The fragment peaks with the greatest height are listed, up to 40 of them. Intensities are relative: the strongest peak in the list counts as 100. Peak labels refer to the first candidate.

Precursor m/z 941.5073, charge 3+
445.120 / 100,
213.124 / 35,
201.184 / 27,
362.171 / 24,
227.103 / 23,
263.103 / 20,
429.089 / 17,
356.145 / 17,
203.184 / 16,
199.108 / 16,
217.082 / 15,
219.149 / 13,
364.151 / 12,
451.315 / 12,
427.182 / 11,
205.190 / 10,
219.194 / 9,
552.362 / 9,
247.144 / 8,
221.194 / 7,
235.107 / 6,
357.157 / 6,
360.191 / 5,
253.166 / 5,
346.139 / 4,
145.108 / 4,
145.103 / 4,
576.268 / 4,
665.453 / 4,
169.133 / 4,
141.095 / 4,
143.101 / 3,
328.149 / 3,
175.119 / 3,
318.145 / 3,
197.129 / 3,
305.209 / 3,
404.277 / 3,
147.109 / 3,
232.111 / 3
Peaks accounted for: 451.315 (y1), 552.362 (y2), 665.453 (y3), 213.124 (b2), 360.191 (b3), 576.268 (b5), 305.209 (whole tag)
Proposed sequence: (ac)-AVFDTPEEAFGVLRPVC(cam)VQLTK(itraq8)
Posterior probability: 0.90
Other candidates: none
Modified residues: acetylation on the N-terminus, carbamidomethylation on C17 and an iTRAQ 8-plex tag on K22 | Molecular formula: C121[13C]7H204N31[15N]O37S | Calculated mass: 2821.4991 Da | Intensity explained: 15% | Cleavages seen: 6 of 21 | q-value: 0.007 | Residues whose order the peaks leave open: A1-V2, D4-T5, P6-Q19

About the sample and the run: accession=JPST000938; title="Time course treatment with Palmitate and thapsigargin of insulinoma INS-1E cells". The sample was obtained from Rattus rattus. The proteins had been digested by trypsin. Fragment spectra were generated by HCD and measured on LTQ Orbitrap Velos.